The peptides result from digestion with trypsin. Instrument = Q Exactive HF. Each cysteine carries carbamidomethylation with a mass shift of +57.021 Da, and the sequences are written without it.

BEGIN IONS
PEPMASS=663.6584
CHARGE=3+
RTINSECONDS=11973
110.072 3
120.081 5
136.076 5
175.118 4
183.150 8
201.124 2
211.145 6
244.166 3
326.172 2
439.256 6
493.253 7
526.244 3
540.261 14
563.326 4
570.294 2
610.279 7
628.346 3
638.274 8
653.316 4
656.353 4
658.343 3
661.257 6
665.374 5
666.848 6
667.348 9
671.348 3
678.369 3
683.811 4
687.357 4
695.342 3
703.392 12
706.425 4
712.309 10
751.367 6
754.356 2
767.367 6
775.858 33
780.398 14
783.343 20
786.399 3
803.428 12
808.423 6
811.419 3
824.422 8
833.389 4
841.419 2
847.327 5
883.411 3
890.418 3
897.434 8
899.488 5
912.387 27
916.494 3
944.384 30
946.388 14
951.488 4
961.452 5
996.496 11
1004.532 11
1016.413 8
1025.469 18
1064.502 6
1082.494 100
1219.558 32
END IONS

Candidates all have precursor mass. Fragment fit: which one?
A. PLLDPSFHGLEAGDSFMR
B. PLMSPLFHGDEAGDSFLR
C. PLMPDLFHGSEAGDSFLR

A

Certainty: 0.99
Peak labels: 175.118 is y1, 540.261 is y4, 712.309 is y6, 783.343 is y7, 912.387 is y8, 1025.469 is y9, 1082.494 is y10, 1219.558 is y11, 610.279 is y11 2+, 683.811 is y12 2+, 775.858 is y14 2+, 211.145 is b2, 439.256 is b4, 833.389 is b16-H2O 2+, 183.150 is a2, 326.172 is int LDP, 526.244 is int PSFHG, 110.072 is imm(H), 120.081 is imm(F)